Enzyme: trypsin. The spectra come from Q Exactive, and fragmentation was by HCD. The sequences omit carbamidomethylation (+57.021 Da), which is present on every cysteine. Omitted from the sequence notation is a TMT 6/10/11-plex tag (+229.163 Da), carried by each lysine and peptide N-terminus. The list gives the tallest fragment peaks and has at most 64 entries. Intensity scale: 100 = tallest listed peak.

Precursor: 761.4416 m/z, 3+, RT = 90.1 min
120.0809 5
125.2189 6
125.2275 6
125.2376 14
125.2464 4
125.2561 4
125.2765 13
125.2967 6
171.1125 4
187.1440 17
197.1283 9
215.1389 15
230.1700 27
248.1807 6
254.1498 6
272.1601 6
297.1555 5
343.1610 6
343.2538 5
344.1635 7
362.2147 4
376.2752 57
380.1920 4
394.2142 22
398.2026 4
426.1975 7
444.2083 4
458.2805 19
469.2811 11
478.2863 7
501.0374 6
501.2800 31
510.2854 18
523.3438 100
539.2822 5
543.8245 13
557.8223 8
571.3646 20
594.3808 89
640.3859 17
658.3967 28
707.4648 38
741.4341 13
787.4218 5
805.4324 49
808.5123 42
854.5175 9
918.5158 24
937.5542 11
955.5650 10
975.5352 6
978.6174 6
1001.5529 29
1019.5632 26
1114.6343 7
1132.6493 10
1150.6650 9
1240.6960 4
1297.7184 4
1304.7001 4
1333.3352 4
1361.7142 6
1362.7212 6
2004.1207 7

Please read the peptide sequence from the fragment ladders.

Precursor m/z 761.4416, charge 3+, neutral mass 2281.303 Da.

y series, C-terminal end first, starting from the mass of water plus a proton (19.018):
y1 376.2752: +357.2574 = K(+229.16)
y2 523.3438: +147.0686 = F
y3 594.3808: +71.0370 = A
y4 707.4648: +113.0840 = L/I
y5 808.5123: +101.0475 = T
y7 978.6174: +170.1051 = a gap that may be A + V, or G + L/I (this step gives no order)
y9 1150.6650: +172.0476 = a gap that may be D + G (this step gives no order)
Gap between the last y ion and the whole peptide (MH+): 1131.65 = an unresolved gap

b ladder as read from the N-terminus, with a proton (1.007) as the base:
b1 343.2538: +342.2465 = L/I with the terminal +229.16
b2 458.2805: +115.0267 = D
b3 571.3646: +113.0841 = L/I
b4 658.3967: +87.0321 = S
b5 805.4324: +147.0357 = M(+15.99)
b6 918.5158: +113.0834 = L/I
b7 1019.5632: +101.0474 = T
b8 1132.6493: +113.0861 = L/I
b10 1304.7001: +172.0508 = a gap that may be D + G (this step gives no order)
b11 1361.7142: +57.0141 = G

Across the two ladders, b 1361.7142 to the complement of y 808.5123: 113.09 = L/I

That gives LDLSM[+15.9949]LTL<gap 172.0508>GLTLAFK; these steps do not settle the rest. I and L are not distinguished.

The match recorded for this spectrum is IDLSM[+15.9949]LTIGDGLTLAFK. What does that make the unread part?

172.0508 Da is GD, whose residues add up to 172.048.
Peptide mass: 2281.301 Da (calculated).

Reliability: 99%
Assigned peaks:
523.3438,y2
594.3808,y3
376.2752,y1
805.4324,b5
808.5123,y5
707.4648,y4
1001.5529,b7-H2O
658.3967,b4
230.1700,whole tag
1019.5632,b7
918.5158,b6
571.3646,b3
458.2805,b2
640.3859,b4-H2O
187.1440,int(LT-CO)
215.1389,int(LT)
741.4341,b5-CH4SO
1132.6493,b8
955.5650,b7-CH4SO
1150.6650,y9
854.5175,b6-CH4SO
197.1283,int(LT-H2O)
1114.6343,b8-H2O
272.1601,int(TIG)
343.1610,int(IGDG)
978.6174,y7
254.1498,int(TIG-H2O)
1362.7212,b11 iso1
1361.7142,b11
787.4218,b5-H2O
343.2538,b1
120.0809,immonium F
1240.6960,b10-CH4SO
1297.7184,b11-CH4SO
1304.7001,b10
171.1125,int(IG)